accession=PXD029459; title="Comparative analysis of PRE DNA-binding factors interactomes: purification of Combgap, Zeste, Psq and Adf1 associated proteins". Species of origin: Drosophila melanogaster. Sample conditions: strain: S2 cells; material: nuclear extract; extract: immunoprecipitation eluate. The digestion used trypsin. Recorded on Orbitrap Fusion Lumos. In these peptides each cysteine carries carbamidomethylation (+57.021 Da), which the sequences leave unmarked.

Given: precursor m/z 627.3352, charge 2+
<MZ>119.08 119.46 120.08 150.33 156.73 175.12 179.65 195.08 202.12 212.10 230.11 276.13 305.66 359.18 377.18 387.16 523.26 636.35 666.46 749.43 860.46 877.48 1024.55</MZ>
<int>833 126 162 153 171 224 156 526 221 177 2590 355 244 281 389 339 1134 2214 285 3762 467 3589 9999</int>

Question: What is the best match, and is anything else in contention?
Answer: TQFQLLNSFR
Conf.: 0.99
Next best: none

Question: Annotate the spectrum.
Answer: 1024.55 (y8), 749.43 (y6), 877.48 (y7), 230.11 (b2), 636.35 (y5), 523.26 (y4), 860.46 (y7-NH3), 377.18 (b3), 276.13 (int QF), 359.18 (b3-H2O), 175.12 (y1), 202.12 (a2), 212.10 (b2-H2O), 120.08 (immonium F)

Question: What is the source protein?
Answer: LOBE (PRAS40, Q7JXA2), residues 228 to 237.

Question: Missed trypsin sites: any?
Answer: It has none.

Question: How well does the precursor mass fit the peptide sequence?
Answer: Since the calculated m/z is 627.3355, the error works out to -0.5 ppm.

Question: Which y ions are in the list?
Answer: y1, y4, y5, y6, y7 and y8.